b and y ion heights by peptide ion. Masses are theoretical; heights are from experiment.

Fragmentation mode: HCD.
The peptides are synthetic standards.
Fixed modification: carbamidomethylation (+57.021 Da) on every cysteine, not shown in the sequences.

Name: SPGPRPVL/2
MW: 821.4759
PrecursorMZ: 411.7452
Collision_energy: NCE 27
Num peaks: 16
132.102 12 y1+
185.092 21 b2+
242.114 7 b3+
248.137 1 b5++
291.192 3 y5++
296.664 4 b6++
319.703 2 y6++
328.223 3 y3+
346.198 6 b7++
368.229 100 y7++
484.324 2 y4+
495.267 4 b5+
581.377 31 y5+
638.398 88 y6+
691.389 9 b7+
735.451 7 y7+

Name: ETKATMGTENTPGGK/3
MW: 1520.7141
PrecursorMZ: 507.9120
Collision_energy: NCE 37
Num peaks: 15
131.081 3 y3++
147.113 5 y1+
179.608 3 y4++
204.134 12 y2+
231.098 4 b2+
261.156 19 y3+
358.208 100 y4+
430.230 2 b4+
459.256 15 y5+
531.277 4 b5+
573.299 23 y6+
702.342 14 y7+
719.339 2 b7+
803.389 4 y8+
860.411 6 y9+

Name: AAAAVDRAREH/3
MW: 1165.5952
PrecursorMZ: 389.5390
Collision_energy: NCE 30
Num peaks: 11
143.081 24 b2+
156.077 4 y1+
214.119 4 b3+
285.119 2 y2+
334.683 9 y5++
392.196 1 y6++
441.731 11 y7++
477.249 29 y8++
512.258 2 y4+
512.768 100 y9++
548.286 46 y10++

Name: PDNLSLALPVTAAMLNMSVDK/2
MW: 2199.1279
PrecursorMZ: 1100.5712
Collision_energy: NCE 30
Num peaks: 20
147.113 2 y1+
213.087 11 b2+
327.130 50 b3+
440.214 26 b4+
448.240 6 y4+
527.246 14 b5+
579.281 7 y5+
640.330 10 b6+
711.367 30 b7+
806.408 14 y7+
824.451 13 b8+
937.448 8 y8+
1008.485 7 y9+
1079.522 10 y10+
1180.570 12 y11+
1279.638 2 y12+
1376.691 100 y13+
1489.775 24 y14+
1560.812 16 y15+
1673.896 2 y16+

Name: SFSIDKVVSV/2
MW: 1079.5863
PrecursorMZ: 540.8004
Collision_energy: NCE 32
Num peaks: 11
118.086 40 y1+
205.118 100 y2+
235.108 72 b2+
322.140 24 b3+
531.350 7 y5+
550.251 9 b5+
646.377 37 y6+
678.346 10 b6+
777.414 47 b7+
846.493 50 y8+
876.483 29 b8+

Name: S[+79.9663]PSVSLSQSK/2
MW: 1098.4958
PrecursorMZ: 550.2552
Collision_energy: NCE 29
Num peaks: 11
147.113 34 y1+
234.145 14 y2+
265.058 18 b2+
362.203 8 y3+
449.235 16 y4+
466.756 15 y9++
562.320 13 y5+
649.352 100 y6+
748.420 52 y7+
835.452 17 y8+
953.398 14 b9+

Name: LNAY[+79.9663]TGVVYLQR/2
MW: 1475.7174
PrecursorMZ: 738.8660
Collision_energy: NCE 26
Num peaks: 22
175.119 13 y1+
228.134 55 b2+
299.171 30 b3+
303.178 23 y2+
416.262 32 y3+
542.201 34 b4+
579.325 92 y4+
643.249 10 b5+
678.393 81 y5+
682.324 21 y11++
700.270 4 b6+
777.462 15 y6+
799.339 19 b7+
834.483 74 y7+
898.407 14 b8+
935.531 100 y8+
1061.470 7 b9+
1174.554 4 b10+
1178.561 45 y9+
1249.598 59 y10+
1302.613 2 b11+
1363.641 3 y11+

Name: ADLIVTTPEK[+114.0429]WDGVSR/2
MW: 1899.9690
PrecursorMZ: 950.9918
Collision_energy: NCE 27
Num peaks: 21
175.119 2 y1+
262.151 3 y2+
300.155 43 b3+
413.239 33 b4+
418.241 12 y4+
512.308 15 b5+
533.268 5 y5+
594.294 15 y9++
613.356 5 b6+
644.818 8 y10++
695.341 6 y11++
719.347 4 y6+
744.876 16 y12++
801.418 5 y13++
857.960 4 y14++
961.485 4 y7+
1090.528 2 y8+
1187.580 100 y9+
1288.628 34 y10+
1389.676 61 y11+
1488.744 36 y12+

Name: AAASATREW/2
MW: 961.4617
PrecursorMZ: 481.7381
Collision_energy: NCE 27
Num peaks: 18
143.081 71 b2+
205.097 6 y1+
214.119 23 b3+
301.151 9 b4+
331.666 3 y5++
372.188 2 b5+
375.182 5 y6++
410.701 9 y7++
446.220 2 y8++
473.235 7 b6+
490.241 8 y3+
591.289 48 y4+
629.337 4 b7+
662.326 59 y5+
749.358 100 y6+
758.379 10 b8+
820.395 96 y7+
891.432 8 y8+

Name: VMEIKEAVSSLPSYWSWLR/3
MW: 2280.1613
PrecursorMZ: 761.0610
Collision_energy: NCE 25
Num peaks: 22
175.119 4 y1+
231.116 5 b2+
360.159 2 b3+
450.747 2 b8++
473.243 3 b4+
474.282 4 y3+
494.263 3 b9++
547.775 61 y8++
561.314 9 y4+
604.317 2 y9++
747.394 15 y5+
801.417 6 b7+
840.923 3 y14++
900.486 5 b8+
910.457 8 y6+
987.518 3 b9+
997.489 13 y7+
1026.033 4 y17++
1074.550 17 b10+
1094.542 100 y8+
1187.634 11 b11+
1207.626 2 y9+

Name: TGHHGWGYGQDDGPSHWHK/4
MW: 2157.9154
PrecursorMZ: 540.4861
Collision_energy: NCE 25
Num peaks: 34
147.113 17 y1+
159.076 5 b2+
338.651 44 b6++
367.162 27 b7++
396.201 7 y6++
421.855 5 y11+++
424.712 95 y7++
433.194 14 b4+
448.694 47 b8++
470.251 10 y3+
476.209 5 y12+++
477.204 24 b9++
482.225 25 y8++
495.216 5 y13+++
539.739 68 y9++
541.234 31 b10++
576.250 3 y15+++
598.747 27 b11++
603.768 12 y10++
632.279 100 y11++
656.260 56 b12++
667.623 22 y17+++
671.611 15 b18+++
676.295 20 b6+
684.771 7 b13++
686.630 20 y18+++
713.810 20 y12++
733.316 32 b7+
742.321 69 y13++
791.395 5 y6+
848.416 14 y7+
863.871 7 y15++
896.380 14 b8+
963.443 3 y8+

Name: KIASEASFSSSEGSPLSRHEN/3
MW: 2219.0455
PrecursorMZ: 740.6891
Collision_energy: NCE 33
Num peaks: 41
133.061 9 y1+
242.186 19 b2+
262.103 5 y2+
313.223 14 b3+
321.651 2 y5++
399.162 19 y3+
400.255 5 b4+
417.721 5 b8++
426.720 74 y7++
461.237 9 b9++
470.236 14 y8++
498.746 14 y9++
529.298 9 b5+
555.263 12 y4+
563.268 7 y10++
600.335 14 b6+
606.784 7 y11++
642.295 37 y5+
650.300 5 y12++
684.818 2 b14++
687.367 26 b7+
693.816 9 y13++
755.379 19 y6+
767.350 7 y14++
810.866 9 y15++
834.436 19 b8+
846.385 12 y16++
852.432 100 y7+
910.906 5 y17++
921.468 12 b9+
939.464 14 y8+
954.422 7 y18++
989.940 26 y19++
996.486 40 y9+
1008.500 7 b10+
1046.483 7 y20++
1095.532 5 b11+
1125.528 12 y10+
1212.560 9 y11+
1281.596 2 b13+
1299.592 5 y12+

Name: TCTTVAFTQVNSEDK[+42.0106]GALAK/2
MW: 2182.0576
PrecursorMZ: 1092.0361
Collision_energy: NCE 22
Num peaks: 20
218.150 10 y2+
262.086 7 b2+
331.234 8 y3+
459.293 11 y5+
563.249 23 b5+
629.398 10 y6+
634.286 24 b6+
744.425 11 y7+
781.355 14 b7+
882.403 11 b8+
960.500 23 y9+
1010.461 10 b9+
1074.543 87 y10+
1109.530 42 b10+
1173.611 52 y11+
1301.670 43 y12+
1402.717 82 y13+
1549.786 77 y14+
1620.823 100 y15+
1719.891 9 y16+

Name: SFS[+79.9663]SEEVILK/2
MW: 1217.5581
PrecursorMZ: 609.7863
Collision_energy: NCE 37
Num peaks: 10
147.113 93 y1+
235.108 69 b2+
260.197 100 y2+
373.281 70 y3+
402.106 7 b3+
472.349 33 y4+
601.392 42 y5+
730.435 58 y6+
817.467 37 y7+
984.465 16 y8+